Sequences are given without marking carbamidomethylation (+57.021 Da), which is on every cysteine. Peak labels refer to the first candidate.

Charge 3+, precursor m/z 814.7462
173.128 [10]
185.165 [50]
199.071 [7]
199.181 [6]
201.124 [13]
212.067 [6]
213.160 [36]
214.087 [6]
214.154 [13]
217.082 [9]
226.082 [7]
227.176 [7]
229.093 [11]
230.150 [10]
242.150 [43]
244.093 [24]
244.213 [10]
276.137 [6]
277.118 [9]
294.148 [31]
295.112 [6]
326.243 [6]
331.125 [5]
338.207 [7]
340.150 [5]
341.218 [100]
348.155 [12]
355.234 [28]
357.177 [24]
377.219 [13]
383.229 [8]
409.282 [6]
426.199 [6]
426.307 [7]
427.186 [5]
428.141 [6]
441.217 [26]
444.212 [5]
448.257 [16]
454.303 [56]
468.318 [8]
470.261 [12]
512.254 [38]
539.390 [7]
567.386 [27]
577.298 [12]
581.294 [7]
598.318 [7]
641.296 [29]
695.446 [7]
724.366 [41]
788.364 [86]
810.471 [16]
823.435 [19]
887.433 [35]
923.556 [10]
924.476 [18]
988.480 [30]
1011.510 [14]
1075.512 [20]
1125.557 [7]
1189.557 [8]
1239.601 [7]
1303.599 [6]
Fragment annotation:
294.148	y2
441.217	y3
512.254	y4
641.296	y5
788.364	y6
887.433	y7
988.480	y8
1075.512	y9
1189.557	y10
1303.599	y11
213.160	b2
341.218	b3
454.303	b4
567.386	b5
695.446	b6
810.471	b7
923.556	b8
230.150	y2-CH4SO
276.137	y2-H2O
277.118	y2-NH3
377.219	y3-CH4SO
448.257	y4-CH4SO
577.298	y5-CH4SO
724.366	y6-CH4SO
823.435	y7-CH4SO
924.476	y8-CH4SO
1011.510	y9-CH4SO
1125.557	y10-CH4SO
1239.601	y11-CH4SO
185.165	a2
426.307	a4
539.390	a5
173.128	internal LS-CO
199.071	internal SE-H2O
199.181	internal LI-CO
201.124	internal LS
214.154	internal LQ-CO
217.082	internal SE
227.176	internal LI
229.093	internal NN
242.150	internal LQ
244.093	internal QD
295.112	internal FM(ox)
331.125	internal SEN
348.155	internal FEA
355.234	internal LQL
357.177	internal IQD
444.212	internal QDLS
468.318	internal LQLI
470.261	internal LIQD
Rank 1: VLQLIQDLSENNSTVFEAFM(ox)K
Est. probability: 0.99
Modifications: oxidation on M20
Monoisotopic mass: 2441.2148 Da
Intensity explained: 92%
Bond coverage: 17 of 20
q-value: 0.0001
Taxon: Entamoeba histolytica
Measured neutral mass: 2441.217 Da
Order taken from the database: V1-L2, S9-E10, M20-K21

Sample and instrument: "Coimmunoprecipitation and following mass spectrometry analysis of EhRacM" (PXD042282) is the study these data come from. The biological material was derived from Entamoeba histolytica HM-1:IMSS. Experimental condition: strain: HM-1:IMSS; material: trophozoites; genotype: empty vector (pEhEx-HA mock); treatment: DSP crosslinking; medium: BIS medium; extract: anti-HA co-immunoprecipitation eluate. Digestion protease: trypsin. Tandem mass spectra were obtained on Orbitrap Fusion Lumos.